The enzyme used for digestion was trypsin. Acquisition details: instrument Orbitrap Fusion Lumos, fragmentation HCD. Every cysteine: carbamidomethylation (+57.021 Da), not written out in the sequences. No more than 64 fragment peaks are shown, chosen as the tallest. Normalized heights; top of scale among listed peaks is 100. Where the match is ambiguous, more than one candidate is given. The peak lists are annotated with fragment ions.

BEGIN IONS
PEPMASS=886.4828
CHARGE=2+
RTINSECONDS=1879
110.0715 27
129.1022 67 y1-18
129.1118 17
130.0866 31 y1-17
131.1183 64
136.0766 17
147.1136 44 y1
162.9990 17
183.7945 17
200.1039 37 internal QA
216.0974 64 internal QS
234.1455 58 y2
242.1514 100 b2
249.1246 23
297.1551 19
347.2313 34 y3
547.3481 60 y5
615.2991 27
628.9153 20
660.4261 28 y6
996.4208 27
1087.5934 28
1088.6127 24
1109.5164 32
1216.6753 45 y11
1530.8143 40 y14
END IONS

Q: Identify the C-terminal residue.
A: K, lysine.

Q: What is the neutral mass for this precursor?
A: Take the m/z, subtract 1.00728, multiply what remains by 2, and you get 1770.951 Da.

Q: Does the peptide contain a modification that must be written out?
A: No modifications to list.

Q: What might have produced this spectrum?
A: LQSQVENNQALSLLSK (confidence 99%)

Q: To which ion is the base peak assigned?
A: That peak, m/z 242.1514, is b2: the first 2 residues (LQ), charge 1+.

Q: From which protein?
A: Golgin subfamily A member 6A (GOLGA6A, Q9NYA3), residues 318 to 333; it is shared, with other genes numbering 3.

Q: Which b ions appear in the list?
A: b2.